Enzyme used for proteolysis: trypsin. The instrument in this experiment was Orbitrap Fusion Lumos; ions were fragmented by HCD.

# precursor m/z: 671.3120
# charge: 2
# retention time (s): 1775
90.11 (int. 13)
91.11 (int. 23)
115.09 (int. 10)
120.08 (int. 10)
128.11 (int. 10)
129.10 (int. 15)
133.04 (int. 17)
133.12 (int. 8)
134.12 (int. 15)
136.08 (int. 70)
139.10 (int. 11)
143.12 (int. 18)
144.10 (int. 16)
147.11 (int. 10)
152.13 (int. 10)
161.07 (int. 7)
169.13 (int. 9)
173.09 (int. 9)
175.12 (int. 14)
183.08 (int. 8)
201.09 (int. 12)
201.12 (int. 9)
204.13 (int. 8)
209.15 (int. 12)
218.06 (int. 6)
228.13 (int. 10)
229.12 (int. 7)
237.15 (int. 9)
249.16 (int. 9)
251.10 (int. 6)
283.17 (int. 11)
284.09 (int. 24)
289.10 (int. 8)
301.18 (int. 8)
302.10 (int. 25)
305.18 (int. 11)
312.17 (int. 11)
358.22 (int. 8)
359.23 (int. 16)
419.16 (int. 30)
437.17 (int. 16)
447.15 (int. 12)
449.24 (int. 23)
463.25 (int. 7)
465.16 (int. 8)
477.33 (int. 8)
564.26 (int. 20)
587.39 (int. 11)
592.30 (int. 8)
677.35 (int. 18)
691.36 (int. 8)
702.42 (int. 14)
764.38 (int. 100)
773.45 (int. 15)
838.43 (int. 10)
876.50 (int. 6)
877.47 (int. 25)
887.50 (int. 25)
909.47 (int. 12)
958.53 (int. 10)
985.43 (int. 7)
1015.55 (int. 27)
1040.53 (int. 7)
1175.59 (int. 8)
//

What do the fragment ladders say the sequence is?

The precursor appears at m/z 671.3120 with charge 2+; its neutral mass is 1340.609 Da.

Start at 19.018 (water plus a proton) and follow the y series from the C-terminus:
y1 147.11: +128.09 = K
y2 204.13: +57.02 = G
y3 305.18: +101.05 = T
y5 449.24: +144.06 = a gap that may be G + S (this step gives no order)
y6 564.26: +115.02 = D
y7 677.35: +113.09 = L/I
y8 764.38: +87.03 = S
y9 877.47: +113.09 = L/I
y10 1040.53: +163.06 = Y
From: last y ion; to: whole peptide (MH+); difference: 301.09 = a gap that may be D + W (this step gives no order)

Series: b; read from: N-terminus; start: a proton (1.007):
b 302.10: +301.09 = a gap that may be D + W (this step gives no order)
b 465.16: +163.06 = Y

What the steps support is <gap 301.09>YLSLD<gap 144.06>TGK; they leave the rest open. Each L may be isoleucine.

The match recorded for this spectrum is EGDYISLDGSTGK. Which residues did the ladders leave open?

301.09: EGD, 301.091 by calculation
144.06: GS, 144.053 by calculation
The peptide's calculated mass is 1340.610 Da.

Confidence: 0.99
Ion assignments:
  764.38 y8
  136.08 Y immonium
  302.10 b3
  877.47 y9
  284.09 b3-H2O
  449.24 y5
  564.26 y6
  677.35 y7
  437.17 a4
  129.10 y1-H2O
  447.15 b4-H2O
  305.18 y3
  147.11 y1
  204.13 y2
  465.16 b4
  1040.53 y10